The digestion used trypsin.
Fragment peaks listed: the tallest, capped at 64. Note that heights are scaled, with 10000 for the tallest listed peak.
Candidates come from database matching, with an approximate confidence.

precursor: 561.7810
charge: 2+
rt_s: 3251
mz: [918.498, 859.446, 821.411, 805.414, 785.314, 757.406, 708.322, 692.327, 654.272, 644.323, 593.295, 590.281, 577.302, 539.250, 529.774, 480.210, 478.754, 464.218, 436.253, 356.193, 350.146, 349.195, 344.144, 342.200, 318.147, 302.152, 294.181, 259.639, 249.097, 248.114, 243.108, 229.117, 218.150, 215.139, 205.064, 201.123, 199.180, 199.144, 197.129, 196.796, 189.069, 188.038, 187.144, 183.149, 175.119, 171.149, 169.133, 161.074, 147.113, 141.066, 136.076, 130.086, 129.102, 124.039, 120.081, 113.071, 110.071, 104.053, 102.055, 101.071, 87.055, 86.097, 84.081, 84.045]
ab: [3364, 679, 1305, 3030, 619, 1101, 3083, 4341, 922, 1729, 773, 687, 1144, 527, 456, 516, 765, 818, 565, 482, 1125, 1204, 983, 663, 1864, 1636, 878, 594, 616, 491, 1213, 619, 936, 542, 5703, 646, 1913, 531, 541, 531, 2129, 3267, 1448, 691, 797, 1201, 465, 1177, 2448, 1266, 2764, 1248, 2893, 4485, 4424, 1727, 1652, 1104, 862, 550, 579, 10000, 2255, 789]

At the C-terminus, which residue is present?
K, lysine.

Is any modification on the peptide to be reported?
Yes, the peptide has oxidation on M2.

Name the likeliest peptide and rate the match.
GM(ox)LIDLDMAK (near certain)

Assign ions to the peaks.
84.081	K-17 immonium
86.097	L/I immonium
104.053	M immonium
129.102	y1-18
130.086	y1-17
141.066	b2-64
147.113	y1
201.123	y2-17
205.064	b2
218.150	y2
318.147	b3
342.200	LID internal
344.144	DLD internal
464.218	y4
577.302	y5
692.327	y6
805.414	y7
918.498	y8

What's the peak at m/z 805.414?
Assignment for m/z 805.414: y7, i.e. the last 7 residues (IDLDMAK), charge 1+.

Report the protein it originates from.
EKC/KEOPS complex subunit BUD32 (SMACR_07583, A0A8S8ZHZ3), residues 40 to 49.